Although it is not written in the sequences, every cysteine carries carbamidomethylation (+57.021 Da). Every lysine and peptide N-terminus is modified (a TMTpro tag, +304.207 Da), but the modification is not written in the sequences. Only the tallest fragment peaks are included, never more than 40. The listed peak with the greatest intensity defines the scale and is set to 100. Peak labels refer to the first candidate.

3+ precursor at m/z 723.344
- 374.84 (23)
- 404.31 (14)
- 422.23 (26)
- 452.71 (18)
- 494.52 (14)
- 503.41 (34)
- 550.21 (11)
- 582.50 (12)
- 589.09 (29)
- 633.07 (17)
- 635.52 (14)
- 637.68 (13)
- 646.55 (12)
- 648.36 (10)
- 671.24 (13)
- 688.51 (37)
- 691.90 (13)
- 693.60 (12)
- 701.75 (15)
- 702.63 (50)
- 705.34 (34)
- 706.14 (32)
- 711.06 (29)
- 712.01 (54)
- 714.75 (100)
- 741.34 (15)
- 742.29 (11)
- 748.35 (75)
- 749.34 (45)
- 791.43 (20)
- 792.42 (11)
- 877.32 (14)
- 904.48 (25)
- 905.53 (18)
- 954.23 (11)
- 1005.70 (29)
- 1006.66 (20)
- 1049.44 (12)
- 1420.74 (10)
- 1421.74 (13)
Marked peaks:
y6++: 374.84
b1: 404.31
y3: 422.23
b7++: 503.41
y4: 550.21
y10++: 582.50
b9++: 589.09
y11++: 633.07
b10++: 646.55
b11++: 711.06
y6: 748.35
y6 isotope: 749.34
b5: 791.43
b5 isotope: 792.42
y7: 877.32
b6: 904.48
b6 isotope: 905.53
b15++: 954.23
b7: 1005.70
b7 isotope: 1006.66
y9: 1049.44
b11: 1420.74
Sequence: VGESNLTNGDEPTQCSR - 0.99
Modifications: only the fixed ones; Monoisotopic mass: 2167.0136 Da; Backbone bonds with an ion: 11 of 16; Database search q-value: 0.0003; Source protein: MMS19 nucleotide excision repair protein homolog (MMS19, Q96T76); Protein positions: 535-551; Species: Homo sapiens; Observed mass: 2167.010 Da

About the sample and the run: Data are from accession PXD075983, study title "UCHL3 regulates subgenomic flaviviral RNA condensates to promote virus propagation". The biological material was derived from Homo sapiens. Sample conditions: strain: HEK293; material: streptavidin pulldown of cell lysate; extract: biotinylated proteins (BASU proximity labelling, streptavidin enrichment); mixed conditions: ZIKV sfRNA-BoxB or control RNA motif, Zika virus or mock infection. The sample was digested using trypsin. How were the spectra acquired? On Q Exactive HF, using CID. Expect fragment mass errors of up to 0.5 m/z.